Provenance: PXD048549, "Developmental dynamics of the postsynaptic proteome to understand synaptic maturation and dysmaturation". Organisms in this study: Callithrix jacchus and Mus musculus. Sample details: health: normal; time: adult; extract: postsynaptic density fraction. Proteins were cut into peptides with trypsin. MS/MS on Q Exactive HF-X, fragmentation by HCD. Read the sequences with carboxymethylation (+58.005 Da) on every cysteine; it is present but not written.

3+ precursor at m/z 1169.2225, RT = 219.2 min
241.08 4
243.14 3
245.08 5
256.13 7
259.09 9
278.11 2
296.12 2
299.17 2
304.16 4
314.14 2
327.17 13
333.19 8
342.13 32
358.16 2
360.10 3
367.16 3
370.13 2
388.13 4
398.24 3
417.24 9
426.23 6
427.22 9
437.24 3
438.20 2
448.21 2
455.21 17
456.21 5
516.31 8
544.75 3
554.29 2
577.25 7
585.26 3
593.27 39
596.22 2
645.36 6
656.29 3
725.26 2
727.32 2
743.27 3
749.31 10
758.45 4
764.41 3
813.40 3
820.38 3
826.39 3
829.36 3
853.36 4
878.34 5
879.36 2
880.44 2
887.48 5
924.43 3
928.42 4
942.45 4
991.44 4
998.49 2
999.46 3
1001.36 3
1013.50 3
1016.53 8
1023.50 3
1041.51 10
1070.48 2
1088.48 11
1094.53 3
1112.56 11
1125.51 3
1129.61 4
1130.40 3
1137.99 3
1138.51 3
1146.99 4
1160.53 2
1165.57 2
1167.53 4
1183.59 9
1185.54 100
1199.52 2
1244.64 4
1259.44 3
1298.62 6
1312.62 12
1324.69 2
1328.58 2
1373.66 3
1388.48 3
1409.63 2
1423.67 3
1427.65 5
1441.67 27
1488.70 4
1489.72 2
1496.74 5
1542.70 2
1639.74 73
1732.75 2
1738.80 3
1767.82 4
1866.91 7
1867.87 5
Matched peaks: 241.08 [int. EE-H2O] | 243.14 [int. EI] | 245.08 [int. DE] | 256.13 [int. PSA] | 259.09 [int. EE] | 296.12 [int. EPS-H2O] | 314.14 [int. EPS] | 327.17 [int. PSAA] | 333.19 [y3] | 342.13 [int. PDE] | 358.16 [int. IDE] | 360.10 [int. DED] | 426.23 [int. PSAAV] | 448.21 [y4] | 455.21 [int. PDEI] | 544.75 [y10++] | 577.25 [y5] | 593.27 [y11++] | 749.31 [y7] | 813.40 [b8] | 820.38 [y15++] | 878.34 [y8] | 924.43 [b9-H2O] | 942.45 [b9] | 991.44 [y9] | 1023.50 [b10-H2O] | 1041.51 [b10] | 1070.48 [y10-H2O] | 1088.48 [y10] | 1094.53 [b11-H2O] | 1112.56 [b11] | 1165.57 [b12-H2O] | 1167.53 [y11-H2O] | 1183.59 [b12] | 1185.54 [y11] | 1298.62 [y12] | 1312.62 [b13] | 1409.63 [y13-H2O] | 1423.67 [b14-H2O] | 1427.65 [y13] | 1441.67 [b14] | 1542.70 [y14] | 1639.74 [y15] | 1738.80 [y16] | 1767.82 [b18] | 1866.91 [b19]
Sequence: LGLGIDEDEVAAEEPSAAVPDEIPPLEGDEDASR - almost certain, 99%
Chemical formula: C148H233N37O61 | Intensity explained: 72% | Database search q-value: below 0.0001 | From protein: Heat shock protein 90 alpha family class B member 1 (HSP90AB1, A0A2R8MF91) | Species: Callithrix jacchus | Measured neutral mass: 3504.646 Da